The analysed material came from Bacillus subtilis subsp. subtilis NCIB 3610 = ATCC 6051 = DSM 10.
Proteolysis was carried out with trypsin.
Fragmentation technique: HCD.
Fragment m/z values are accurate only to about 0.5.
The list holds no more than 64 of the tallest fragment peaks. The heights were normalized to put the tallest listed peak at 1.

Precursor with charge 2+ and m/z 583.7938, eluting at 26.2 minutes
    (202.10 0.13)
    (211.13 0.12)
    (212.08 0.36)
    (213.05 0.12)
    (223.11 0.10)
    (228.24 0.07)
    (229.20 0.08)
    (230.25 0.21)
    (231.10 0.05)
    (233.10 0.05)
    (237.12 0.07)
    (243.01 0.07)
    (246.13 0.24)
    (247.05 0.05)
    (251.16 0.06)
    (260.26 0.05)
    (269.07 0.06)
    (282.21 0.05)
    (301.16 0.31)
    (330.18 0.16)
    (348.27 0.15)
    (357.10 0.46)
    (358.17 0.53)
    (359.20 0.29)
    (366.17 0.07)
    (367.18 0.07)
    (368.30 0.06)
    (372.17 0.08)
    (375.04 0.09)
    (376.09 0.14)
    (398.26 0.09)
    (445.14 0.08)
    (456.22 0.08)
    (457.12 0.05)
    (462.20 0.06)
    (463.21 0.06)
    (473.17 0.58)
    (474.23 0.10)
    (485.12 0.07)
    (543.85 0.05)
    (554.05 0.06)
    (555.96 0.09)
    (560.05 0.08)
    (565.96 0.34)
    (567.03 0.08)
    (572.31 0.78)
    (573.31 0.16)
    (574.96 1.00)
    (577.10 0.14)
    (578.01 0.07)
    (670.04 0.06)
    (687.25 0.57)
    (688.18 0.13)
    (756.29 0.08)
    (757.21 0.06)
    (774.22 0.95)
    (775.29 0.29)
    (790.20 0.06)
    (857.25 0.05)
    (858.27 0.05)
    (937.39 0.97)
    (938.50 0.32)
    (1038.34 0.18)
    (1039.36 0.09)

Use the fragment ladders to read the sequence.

The neutral mass is 1165.573 Da for the 2+ precursor at m/z 583.7938.

Stepping through the y ions from the C-terminus, beginning from water plus a proton (19.018):
y2 246.13: +227.11 = a gap that may be A + R, or K/Q + V, or L/I + N (this step gives no order)
y3 359.20: +113.07 = L/I
y4 473.17: +113.97 = N
y5 572.31: +99.14 = V
y6 687.25: +114.94 = D
y7 774.22: +86.97 = S
y8 937.39: +163.17 = Y
y9 1038.34: +100.95 = T
Step from the last y ion to MH+: 128.24 = K/Q

Reading, N- to C-terminus: (K/Q)TYSDVNL{227.11} (unresolved stretches are given as masses). Read L as L or I.

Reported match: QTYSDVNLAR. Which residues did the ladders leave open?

The gap of 227.11 is AR, calculated 227.138.
Its calculated mass is 1165.573 Da, and the precursor gives 1165.573.

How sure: firm
Explained peaks: 202.10: a2, 212.08: b2-H2O, 246.13: y2, 359.20: y3, 375.04: b3-H2O, 376.09: b3-NH3, 456.22: y4-NH3, 462.20: b4-H2O, 463.21: b4-NH3, 473.17: y4, 474.23: y4 isotope, 572.31: y5, 573.31: y5 isotope, 574.96: precursor-H2O(2+), 577.10: b5-H2O, 687.25: y6, 688.18: y6 isotope, 756.29: y7-H2O, 774.22: y7, 775.29: y7 isotope, 790.20: b7-H2O, 937.39: y8, 938.50: y8 isotope, 1038.34: y9, 1039.36: y9 isotope